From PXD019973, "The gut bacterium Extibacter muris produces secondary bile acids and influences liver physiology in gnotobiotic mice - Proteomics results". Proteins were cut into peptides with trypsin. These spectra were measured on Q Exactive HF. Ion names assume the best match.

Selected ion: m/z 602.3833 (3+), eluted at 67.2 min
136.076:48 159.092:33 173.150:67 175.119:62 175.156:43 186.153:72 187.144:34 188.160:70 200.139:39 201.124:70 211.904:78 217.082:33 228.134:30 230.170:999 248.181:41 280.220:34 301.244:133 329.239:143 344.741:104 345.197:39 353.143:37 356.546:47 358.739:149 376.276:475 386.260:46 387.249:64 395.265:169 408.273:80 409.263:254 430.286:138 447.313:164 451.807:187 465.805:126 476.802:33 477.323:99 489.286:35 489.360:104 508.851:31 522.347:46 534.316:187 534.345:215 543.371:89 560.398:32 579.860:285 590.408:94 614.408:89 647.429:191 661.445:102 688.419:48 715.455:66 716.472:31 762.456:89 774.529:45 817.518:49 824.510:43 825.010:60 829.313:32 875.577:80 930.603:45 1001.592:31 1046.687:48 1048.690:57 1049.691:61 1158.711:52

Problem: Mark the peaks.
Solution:
376.276: y1+
477.323: y2+
534.345: y3+
647.429: y4+
762.456: y5+
716.472: b2+
358.739: b2++
817.518: b3+
409.263: b3++
930.603: b4+
465.805: b4++
522.347: b5++
1158.711: b6+
579.860: b6++
230.170: whole tag

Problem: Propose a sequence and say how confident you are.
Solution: [TMT6plex]-K[TMT6plex]ETLIDLGTK[TMT6plex] (99%)

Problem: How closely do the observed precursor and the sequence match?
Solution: m/z (calc) = 602.3832; error = +0.1 ppm.

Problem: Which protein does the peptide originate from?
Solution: Carbamoyl-phosphate synthase [ammonia], mitochondrial (Cps1, Q8C196), residues 603 to 612.